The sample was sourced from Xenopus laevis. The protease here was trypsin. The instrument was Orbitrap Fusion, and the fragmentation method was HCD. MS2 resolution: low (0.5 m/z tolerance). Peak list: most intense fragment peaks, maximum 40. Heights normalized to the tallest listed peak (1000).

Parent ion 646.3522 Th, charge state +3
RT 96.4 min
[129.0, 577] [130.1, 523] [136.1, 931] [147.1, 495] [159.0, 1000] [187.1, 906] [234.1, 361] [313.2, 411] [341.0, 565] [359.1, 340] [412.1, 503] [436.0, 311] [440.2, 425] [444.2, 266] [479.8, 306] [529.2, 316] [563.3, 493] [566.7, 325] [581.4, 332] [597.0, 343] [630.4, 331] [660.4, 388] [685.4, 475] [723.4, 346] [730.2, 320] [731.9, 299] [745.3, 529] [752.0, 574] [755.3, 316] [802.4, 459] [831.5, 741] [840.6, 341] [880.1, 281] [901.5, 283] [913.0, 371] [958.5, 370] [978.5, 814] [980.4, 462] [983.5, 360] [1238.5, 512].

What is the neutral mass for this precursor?
1936.035 Da, the result of (m/z minus 1.00728) times 3.

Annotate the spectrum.
- y1, 147.1
- y5, 529.2
- y8, 831.5
- y9, 978.5
- y11, 1238.5
- y15++, 840.6
- b2, 187.1
- b4, 359.1
- y1-H2O, 129.0
- b5-H2O, 440.2
- a2, 159.0
- y13-NH3++ or y13-H2O++, 731.9
- immonium Y, 136.1

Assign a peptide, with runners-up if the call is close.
{"DAATVLQPYFTSNGLVIK": 0.99}

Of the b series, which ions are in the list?
b2 and b4.